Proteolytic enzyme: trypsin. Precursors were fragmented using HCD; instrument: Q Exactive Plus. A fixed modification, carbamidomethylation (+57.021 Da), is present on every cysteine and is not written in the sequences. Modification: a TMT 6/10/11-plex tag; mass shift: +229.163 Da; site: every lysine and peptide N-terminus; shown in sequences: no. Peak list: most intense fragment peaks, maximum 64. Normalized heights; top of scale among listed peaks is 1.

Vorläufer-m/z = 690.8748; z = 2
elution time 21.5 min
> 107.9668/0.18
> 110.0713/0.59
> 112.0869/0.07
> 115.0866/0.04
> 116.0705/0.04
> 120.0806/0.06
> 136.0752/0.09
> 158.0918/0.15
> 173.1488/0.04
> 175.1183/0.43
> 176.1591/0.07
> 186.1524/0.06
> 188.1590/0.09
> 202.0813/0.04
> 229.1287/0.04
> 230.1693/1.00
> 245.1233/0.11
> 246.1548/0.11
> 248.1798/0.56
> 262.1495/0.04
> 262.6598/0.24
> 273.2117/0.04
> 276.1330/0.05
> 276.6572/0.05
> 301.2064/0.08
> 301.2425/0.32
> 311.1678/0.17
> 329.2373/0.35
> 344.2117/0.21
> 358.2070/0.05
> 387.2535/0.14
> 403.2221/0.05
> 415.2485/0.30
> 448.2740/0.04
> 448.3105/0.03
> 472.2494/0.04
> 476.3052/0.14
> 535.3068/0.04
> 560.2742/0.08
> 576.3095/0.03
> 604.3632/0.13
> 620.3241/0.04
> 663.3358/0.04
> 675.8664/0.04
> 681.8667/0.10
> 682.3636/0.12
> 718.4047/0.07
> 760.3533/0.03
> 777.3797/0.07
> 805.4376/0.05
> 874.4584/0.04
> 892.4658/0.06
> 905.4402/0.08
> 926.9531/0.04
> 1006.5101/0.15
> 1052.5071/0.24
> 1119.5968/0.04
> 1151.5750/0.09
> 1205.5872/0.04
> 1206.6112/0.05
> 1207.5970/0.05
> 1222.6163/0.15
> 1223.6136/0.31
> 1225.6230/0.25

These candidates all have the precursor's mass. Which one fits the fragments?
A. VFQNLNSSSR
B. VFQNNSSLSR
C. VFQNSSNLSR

It is C, VFQNSSNLSR. Per candidate, the matched b and y ions number 12 for A, 13 for B and 15 for C.

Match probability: 0.99
Peak identities: 112.09 is Imm-R-NH3; 120.08 is Imm-F; 158.09 is y1-NH3; 175.12 is y1; 230.17 is intact tag; 245.12 is y2-NH3; 262.15 is y2; 301.24 is a1; 329.24 is b1; 358.21 is y3-NH3; 448.31 is a2; 472.25 is y4-NH3; 476.31 is b2; 576.31 is y5; 604.36 is b3; 663.34 is y6; 681.87 is p-H2O(2+); 682.36 is p-NH3(2+); 718.40 is b4; 760.35 is y7-NH3; 777.38 is y7; 805.44 is b5; 874.46 is b6-H2O; 892.47 is b6; 905.44 is y8; 1006.51 is b7; 1052.51 is y9; 1119.60 is b8